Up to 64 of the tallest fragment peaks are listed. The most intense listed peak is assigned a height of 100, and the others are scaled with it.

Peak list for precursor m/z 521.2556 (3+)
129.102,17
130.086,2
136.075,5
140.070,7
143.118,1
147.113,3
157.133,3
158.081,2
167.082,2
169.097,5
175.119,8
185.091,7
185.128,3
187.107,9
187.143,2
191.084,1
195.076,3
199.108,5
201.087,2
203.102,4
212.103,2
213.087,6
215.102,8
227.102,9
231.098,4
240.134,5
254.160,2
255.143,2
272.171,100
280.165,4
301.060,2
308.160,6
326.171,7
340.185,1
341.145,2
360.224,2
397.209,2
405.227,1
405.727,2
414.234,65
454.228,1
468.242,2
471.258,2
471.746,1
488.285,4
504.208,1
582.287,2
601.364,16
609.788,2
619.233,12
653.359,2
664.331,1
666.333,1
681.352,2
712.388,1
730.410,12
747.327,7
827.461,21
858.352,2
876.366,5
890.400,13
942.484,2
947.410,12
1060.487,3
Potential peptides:
- ETLAEKPNEYDPR, fairly confident
Theoretical neutral mass: 1560.7420 Da
Mass error: +1.9 ppm
Matched intensity: 38%
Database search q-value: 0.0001
Organism: Bacillus atrophaeus
Order taken from the database: E1-T2, A4-K6, P7-D11
Labelled peaks:
* 175.119 = y1
* 272.171 = y2
* 890.400 = y7
* 609.788 = y10²⁺
* 666.333 = y11²⁺
* 231.098 = b2
* 254.160 = y2-H2O
* 255.143 = y2-NH3
* 213.087 = b2-H2O
* 326.171 = b3-H2O
* 397.209 = b4-H2O
* 203.102 = a2
* 341.145 = internal PNE
* 504.208 = internal PNEY
* 619.233 = internal PNEYD
* 136.075 = imm Y

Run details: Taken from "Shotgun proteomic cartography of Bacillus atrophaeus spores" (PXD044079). The biological source of the sample is Bacillus atrophaeus ATCC 9372. Sample conditions: strain: ATCC 9372; material: spores; extract: SDS-PAGE single band, trypsin digest. Proteolysis was carried out with trypsin. The data come from Q Exactive HF.